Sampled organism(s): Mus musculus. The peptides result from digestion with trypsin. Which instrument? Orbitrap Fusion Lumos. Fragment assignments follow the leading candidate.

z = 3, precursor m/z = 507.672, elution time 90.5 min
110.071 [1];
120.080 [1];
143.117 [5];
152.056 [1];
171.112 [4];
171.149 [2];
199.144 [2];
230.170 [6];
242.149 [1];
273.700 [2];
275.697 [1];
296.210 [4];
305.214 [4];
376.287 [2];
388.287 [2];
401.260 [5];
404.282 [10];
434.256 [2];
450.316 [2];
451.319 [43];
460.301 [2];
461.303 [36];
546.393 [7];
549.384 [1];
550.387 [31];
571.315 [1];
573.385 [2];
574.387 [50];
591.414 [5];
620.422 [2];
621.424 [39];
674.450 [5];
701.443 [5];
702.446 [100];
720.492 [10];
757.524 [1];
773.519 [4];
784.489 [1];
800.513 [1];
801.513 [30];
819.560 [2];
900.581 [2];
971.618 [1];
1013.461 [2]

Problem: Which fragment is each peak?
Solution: 451.319: y1 +K[+304.2071] | 550.387: y2 +V | 275.697: y2^2 | 621.424: y3 +A | 720.492: y4 +V | 819.560: y5 +V | 404.282: b1 +[+304.2071]-V | 461.303: b2 +G | 574.387: b3 +L | 702.446: b4 +Q | 801.513: b5 +V | 900.581: b6 +V | 971.618: b7 +A | 784.489: b5-17 | 376.287: a1 | 546.393: a3 | 674.450: a4 | 773.519: a5 | 143.117: int(GL-28) | 171.112: int(GL) | 171.149: int(VV-28) | 199.144: int(VV) | 242.149: int(LQ) | 305.214: cleaved tag

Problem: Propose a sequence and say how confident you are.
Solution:
1. [+304.2071]-VGLQVVAVK[+304.2071]: 99%

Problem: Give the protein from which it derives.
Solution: 60 kDa heat shock protein, mitochondrial (Hspd1, P63038), residues 293 to 301.

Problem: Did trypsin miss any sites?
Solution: No.

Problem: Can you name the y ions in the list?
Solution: y1, y2, y3, y4 and y5.

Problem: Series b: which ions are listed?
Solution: b1, b2, b3, b4, b5, b6 and b7.